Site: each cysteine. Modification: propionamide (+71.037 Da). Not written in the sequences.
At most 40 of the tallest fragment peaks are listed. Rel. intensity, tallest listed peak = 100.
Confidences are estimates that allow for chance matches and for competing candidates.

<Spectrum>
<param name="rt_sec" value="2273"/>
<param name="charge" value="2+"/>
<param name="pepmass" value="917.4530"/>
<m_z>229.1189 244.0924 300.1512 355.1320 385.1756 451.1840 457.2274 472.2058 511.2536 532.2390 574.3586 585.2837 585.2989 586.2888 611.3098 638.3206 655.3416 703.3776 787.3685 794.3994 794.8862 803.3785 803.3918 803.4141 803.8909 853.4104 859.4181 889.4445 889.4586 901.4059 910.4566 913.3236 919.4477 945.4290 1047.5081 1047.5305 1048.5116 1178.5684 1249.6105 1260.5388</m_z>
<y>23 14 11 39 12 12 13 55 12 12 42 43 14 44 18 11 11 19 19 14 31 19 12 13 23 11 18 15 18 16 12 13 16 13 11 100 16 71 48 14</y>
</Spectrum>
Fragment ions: [(574.3586, "y5"), (889.4586, "y8"), (1047.5305, "y10"), (1178.5684, "y11"), (1249.6105, "y12"), (803.3918, "y15(2+)"), (229.1189, "b2"), (472.2058, "b4"), (585.2837, "b5"), (787.3685, "b7"), (945.4290, "b9"), (1260.5388, "b12"), (794.3994, "y15-H2O(2+)"), (794.8862, "y15-NH3(2+)"), (859.4181, "y16-NH3(2+)"), (638.3206, "b6-H2O"), (244.0924, "internal QD"), (803.8909, "y15(2+) M+1")]
Candidate: VEQDLAMGTDAEGEKIK
Posterior probability: 90%
Modified residues: none; Explained intensity: 61%; Bonds covered: 7 of 16; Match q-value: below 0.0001; Measured neutral mass: 1832.891 Da

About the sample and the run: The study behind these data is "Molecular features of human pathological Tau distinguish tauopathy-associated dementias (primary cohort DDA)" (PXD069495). Taxon: Homo sapiens. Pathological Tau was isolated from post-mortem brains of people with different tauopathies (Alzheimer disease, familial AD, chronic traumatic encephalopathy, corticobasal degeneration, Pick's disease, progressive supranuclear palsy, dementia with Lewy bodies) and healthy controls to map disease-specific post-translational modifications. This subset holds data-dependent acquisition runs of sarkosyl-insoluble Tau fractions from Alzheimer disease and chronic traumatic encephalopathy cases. Sample conditions: material: cerebral cortex; clinical group: Alzheimer disease; extract: sarkosyl-insoluble fraction. Enzymatic digestion was performed using trypsin. Mass spectrometer: timsTOF Pro.